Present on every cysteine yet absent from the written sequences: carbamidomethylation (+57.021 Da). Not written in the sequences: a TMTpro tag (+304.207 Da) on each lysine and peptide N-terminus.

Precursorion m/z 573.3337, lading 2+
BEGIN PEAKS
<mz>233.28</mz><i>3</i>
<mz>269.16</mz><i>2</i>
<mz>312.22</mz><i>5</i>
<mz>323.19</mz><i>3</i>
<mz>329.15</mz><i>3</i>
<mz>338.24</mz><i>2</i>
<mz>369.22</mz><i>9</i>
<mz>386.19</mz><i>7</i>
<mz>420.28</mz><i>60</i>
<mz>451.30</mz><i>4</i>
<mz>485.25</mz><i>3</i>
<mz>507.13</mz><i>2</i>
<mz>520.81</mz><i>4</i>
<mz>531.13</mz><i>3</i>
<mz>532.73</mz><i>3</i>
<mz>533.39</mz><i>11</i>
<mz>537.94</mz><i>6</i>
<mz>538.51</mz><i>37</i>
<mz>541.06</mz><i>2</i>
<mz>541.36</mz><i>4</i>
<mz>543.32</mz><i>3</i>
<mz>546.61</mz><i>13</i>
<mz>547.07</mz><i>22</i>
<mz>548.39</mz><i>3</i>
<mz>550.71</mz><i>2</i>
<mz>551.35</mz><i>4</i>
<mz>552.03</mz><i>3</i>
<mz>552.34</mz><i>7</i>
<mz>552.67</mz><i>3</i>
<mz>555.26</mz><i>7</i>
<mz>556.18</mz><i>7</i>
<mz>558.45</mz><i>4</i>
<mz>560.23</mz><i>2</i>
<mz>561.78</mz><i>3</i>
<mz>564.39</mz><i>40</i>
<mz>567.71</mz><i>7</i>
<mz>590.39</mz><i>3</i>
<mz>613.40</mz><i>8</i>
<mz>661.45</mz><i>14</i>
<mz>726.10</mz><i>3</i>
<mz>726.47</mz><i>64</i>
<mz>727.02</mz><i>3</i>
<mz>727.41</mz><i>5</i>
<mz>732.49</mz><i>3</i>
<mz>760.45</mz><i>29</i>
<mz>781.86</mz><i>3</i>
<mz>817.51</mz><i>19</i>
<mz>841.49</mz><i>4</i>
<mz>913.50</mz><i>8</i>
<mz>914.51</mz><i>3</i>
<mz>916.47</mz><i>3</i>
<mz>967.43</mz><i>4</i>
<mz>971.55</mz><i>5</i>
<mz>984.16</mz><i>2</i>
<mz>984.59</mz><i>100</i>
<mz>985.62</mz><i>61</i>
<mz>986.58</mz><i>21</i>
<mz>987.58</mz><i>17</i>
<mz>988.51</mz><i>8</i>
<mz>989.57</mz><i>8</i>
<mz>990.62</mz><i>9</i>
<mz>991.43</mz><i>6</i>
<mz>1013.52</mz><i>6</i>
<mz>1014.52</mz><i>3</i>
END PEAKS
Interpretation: DLGAVGPGR
Match confidence: 99%
Elemental formula: C43[13C]7H85N13[15N]2O15
Mass error: +0.3 ppm
Protein's organism: Streptomyces formicae
Order not shown by the fragments: P7-G8
What each peak is:
BEGIN PEAKS
<mz>233.28</mz><i>3</i> ?
<mz>269.16</mz><i>2</i> ?
<mz>312.22</mz><i>5</i> y3-NH3
<mz>323.19</mz><i>3</i> ?
<mz>329.15</mz><i>3</i> y3
<mz>338.24</mz><i>2</i> ?
<mz>369.22</mz><i>9</i> y4-NH3
<mz>386.19</mz><i>7</i> y4
<mz>420.28</mz><i>60</i> b1
<mz>451.30</mz><i>4</i> ?
<mz>485.25</mz><i>3</i> y5
<mz>507.13</mz><i>2</i> ?
<mz>520.81</mz><i>4</i> ?
<mz>531.13</mz><i>3</i> ?
<mz>532.73</mz><i>3</i> ?
<mz>533.39</mz><i>11</i> b2
<mz>537.94</mz><i>6</i> ?
<mz>538.51</mz><i>37</i> ?
<mz>541.06</mz><i>2</i> ?
<mz>541.36</mz><i>4</i> ?
<mz>543.32</mz><i>3</i> ?
<mz>546.61</mz><i>13</i> ?
<mz>547.07</mz><i>22</i> ?
<mz>548.39</mz><i>3</i> ?
<mz>550.71</mz><i>2</i> ?
<mz>551.35</mz><i>4</i> ?
<mz>552.03</mz><i>3</i> ?
<mz>552.34</mz><i>7</i> ?
<mz>552.67</mz><i>3</i> ?
<mz>555.26</mz><i>7</i> ?
<mz>556.18</mz><i>7</i> ?
<mz>558.45</mz><i>4</i> ?
<mz>560.23</mz><i>2</i> ?
<mz>561.78</mz><i>3</i> ?
<mz>564.39</mz><i>40</i> parent-H2O^2
<mz>567.71</mz><i>7</i> ?
<mz>590.39</mz><i>3</i> b3
<mz>613.40</mz><i>8</i> y7
<mz>661.45</mz><i>14</i> b4
<mz>726.10</mz><i>3</i> ?
<mz>726.47</mz><i>64</i> y8
<mz>727.02</mz><i>3</i> ?
<mz>727.41</mz><i>5</i> ?
<mz>732.49</mz><i>3</i> a5
<mz>760.45</mz><i>29</i> b5
<mz>781.86</mz><i>3</i> ?
<mz>817.51</mz><i>19</i> b6
<mz>841.49</mz><i>4</i> ?
<mz>913.50</mz><i>8</i> ?
<mz>914.51</mz><i>3</i> ?
<mz>916.47</mz><i>3</i> ?
<mz>967.43</mz><i>4</i> ?
<mz>971.55</mz><i>5</i> b8
<mz>984.16</mz><i>2</i> ?
<mz>984.59</mz><i>100</i> ?
<mz>985.62</mz><i>61</i> ?
<mz>986.58</mz><i>21</i> ?
<mz>987.58</mz><i>17</i> ?
<mz>988.51</mz><i>8</i> ?
<mz>989.57</mz><i>8</i> ?
<mz>990.62</mz><i>9</i> ?
<mz>991.43</mz><i>6</i> ?
<mz>1013.52</mz><i>6</i> ?
<mz>1014.52</mz><i>3</i> ?
END PEAKS

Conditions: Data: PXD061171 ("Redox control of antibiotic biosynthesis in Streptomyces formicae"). Organism of origin: Streptomyces formicae. Experimental condition: material: whole-cell biomass; medium: SFM agar; time: 5 days growth. Cleaved with trypsin. Spectra were recorded on Orbitrap Eclipse using CID fragmentation. Fragment m/z values are accurate only to about 0.5.